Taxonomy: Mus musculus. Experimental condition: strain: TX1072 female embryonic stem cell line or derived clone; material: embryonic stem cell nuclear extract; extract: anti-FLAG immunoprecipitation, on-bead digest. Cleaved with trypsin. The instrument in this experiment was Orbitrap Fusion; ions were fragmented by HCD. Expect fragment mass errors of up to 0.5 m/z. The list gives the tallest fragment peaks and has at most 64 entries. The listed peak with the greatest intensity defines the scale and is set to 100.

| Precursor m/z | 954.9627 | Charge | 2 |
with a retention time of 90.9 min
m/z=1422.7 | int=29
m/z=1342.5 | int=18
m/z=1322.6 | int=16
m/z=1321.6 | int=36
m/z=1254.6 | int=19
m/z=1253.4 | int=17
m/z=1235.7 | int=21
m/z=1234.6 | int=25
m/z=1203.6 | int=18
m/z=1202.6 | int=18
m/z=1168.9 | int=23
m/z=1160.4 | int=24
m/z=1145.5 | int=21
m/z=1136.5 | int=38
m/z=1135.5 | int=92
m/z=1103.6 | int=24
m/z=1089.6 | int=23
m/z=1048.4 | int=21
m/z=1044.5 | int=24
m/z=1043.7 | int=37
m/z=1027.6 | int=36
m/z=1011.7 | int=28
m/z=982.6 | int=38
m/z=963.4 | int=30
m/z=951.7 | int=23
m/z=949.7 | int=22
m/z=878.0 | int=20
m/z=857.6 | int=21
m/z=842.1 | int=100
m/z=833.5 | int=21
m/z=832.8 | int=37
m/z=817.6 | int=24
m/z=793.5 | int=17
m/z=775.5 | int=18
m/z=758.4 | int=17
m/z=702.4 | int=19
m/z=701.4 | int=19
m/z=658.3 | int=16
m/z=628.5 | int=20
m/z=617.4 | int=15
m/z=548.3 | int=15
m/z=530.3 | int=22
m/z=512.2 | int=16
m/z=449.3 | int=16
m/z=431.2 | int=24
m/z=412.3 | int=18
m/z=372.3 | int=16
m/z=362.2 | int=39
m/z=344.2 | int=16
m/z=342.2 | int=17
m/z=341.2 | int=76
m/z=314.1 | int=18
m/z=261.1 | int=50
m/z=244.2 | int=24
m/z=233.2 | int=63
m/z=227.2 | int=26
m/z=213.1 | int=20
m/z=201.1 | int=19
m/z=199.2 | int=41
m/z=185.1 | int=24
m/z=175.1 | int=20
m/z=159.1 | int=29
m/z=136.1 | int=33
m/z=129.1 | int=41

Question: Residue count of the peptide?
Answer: Peptide length = 17 residues.

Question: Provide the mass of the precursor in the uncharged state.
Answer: Taking the proton mass 1.00728 off the m/z and then multiplying by 2 gives 1907.911 Da.

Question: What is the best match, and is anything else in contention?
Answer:
* LIPYTSVGDFDWCAPPK: 0.99

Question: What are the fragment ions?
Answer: 842.1 is y15++, 1135.5 is y10, 341.2 is y3, 129.1 is y1-H2O, 199.2 is a2, 1136.5 is y10 isotope, 1321.6 is y12, 136.1 is immonium Y, 963.4 is y8, 1422.7 is y13, 159.1 is immonium W, 227.2 is b2, 1234.6 is y11, 244.2 is y2, 1235.7 is y11 isotope, 701.4 is y6, 412.3 is y4, 793.5 is y14++, 1322.6 is y12 isotope

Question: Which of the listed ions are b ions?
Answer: b2.

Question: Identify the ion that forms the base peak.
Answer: m/z 842.1, ion y15++, the last 15 residues (PYTSVGDFDWCAPPK), charge 2+.